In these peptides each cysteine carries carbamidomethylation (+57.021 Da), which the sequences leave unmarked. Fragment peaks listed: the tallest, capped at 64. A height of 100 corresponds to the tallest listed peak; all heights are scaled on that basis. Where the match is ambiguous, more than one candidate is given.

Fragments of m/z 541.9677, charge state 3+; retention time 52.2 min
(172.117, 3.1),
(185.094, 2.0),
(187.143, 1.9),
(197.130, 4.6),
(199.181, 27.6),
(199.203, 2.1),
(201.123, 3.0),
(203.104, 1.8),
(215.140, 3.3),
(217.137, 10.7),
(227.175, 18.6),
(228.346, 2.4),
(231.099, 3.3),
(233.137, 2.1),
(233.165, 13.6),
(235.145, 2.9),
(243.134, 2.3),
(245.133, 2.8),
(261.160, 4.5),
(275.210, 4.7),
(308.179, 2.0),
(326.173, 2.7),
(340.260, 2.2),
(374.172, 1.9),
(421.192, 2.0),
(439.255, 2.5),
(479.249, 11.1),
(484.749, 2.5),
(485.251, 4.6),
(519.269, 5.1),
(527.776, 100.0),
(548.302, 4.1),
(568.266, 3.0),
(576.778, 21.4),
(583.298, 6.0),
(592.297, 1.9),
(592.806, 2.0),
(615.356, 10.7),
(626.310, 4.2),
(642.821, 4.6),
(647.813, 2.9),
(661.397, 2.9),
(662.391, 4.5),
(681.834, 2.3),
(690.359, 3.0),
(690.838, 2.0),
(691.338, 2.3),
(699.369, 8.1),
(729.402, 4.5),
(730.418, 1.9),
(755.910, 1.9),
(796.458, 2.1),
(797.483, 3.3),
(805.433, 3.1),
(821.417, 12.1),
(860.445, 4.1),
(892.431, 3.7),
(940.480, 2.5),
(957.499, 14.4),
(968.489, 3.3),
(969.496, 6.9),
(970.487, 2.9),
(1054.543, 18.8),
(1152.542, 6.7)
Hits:
#1 ILLTEPPMNPTKNR	99%
Mods: none
Cleavages seen: 9 of 13
Neutral mass: 1622.881 Da
Residues whose order the peaks leave open: P10-R14
Peak annotations:
int. LT-CO	187.143
int. LT-H2O	197.130
a2+	199.181
int. TE-CO	203.104
int. LT	215.140
b2+	227.175
int. TE	231.099
y5++	308.179
b3+	340.260
y8++	479.249
y9-NH3++	519.269
y9++	527.776
y10-H2O++	583.298
y10++	592.297
y5+	615.356
y11++	642.821
y12-H2O++	690.359
y12++	699.369
y6+	729.402
y13++	755.910
y7+	860.445
y8-NH3+	940.480
y8+	957.499
y9+	1054.543

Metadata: Derived from Mus musculus. Platelet lysate proteins reduced, alkylated, trypsin digested, desalted on R3-C18 SPE, glycopeptides enriched by ZIC-HILIC-C8 SPE; nanoLC C18 75 min gradient, Orbitrap Exploris 480 positive mode DDA top10 HCD. Sample details: material: platelet lysate; extract: HILIC glycopeptide enrichment of tryptic peptides. Digest: trypsin. Acquisition details: instrument Orbitrap Exploris 480, fragmentation HCD.